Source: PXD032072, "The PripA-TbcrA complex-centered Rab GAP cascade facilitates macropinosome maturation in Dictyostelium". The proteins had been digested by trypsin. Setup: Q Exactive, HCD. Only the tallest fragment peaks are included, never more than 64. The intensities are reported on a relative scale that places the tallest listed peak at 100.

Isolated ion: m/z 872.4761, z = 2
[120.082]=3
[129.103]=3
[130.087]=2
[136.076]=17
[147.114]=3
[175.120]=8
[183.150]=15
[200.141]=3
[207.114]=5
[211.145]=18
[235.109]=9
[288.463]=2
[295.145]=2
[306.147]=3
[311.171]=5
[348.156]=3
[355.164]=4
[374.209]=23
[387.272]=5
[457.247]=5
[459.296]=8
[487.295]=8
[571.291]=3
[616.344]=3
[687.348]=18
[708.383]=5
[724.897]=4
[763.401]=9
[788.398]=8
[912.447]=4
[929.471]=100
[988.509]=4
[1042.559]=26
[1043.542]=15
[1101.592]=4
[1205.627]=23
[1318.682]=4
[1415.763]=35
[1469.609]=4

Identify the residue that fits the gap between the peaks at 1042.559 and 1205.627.
Here the gap is 163.068, a match for tyrosine (Y) with its residue mass of 163.063.

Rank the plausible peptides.
ISQPLYLPSENDVLR
Match confidence: 99%

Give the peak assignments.
y1 (175.120); y3 (387.272); y5 (616.344); y8 (929.471); y9 (1042.559); y10 (1205.627); y12 (1415.763); y12^2+ (708.383); y8-17 (912.447); y13-18^2+ (763.401); b3-18 (311.171); internal PL-28 (183.150); internal PL (211.145); internal PLY (374.209); internal PLYL (487.295); immonium Y (136.076)

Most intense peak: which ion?
m/z 929.471 = y8; the last 8 residues (PSENDVLR), charge 1+.

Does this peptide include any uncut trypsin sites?
Count: 0.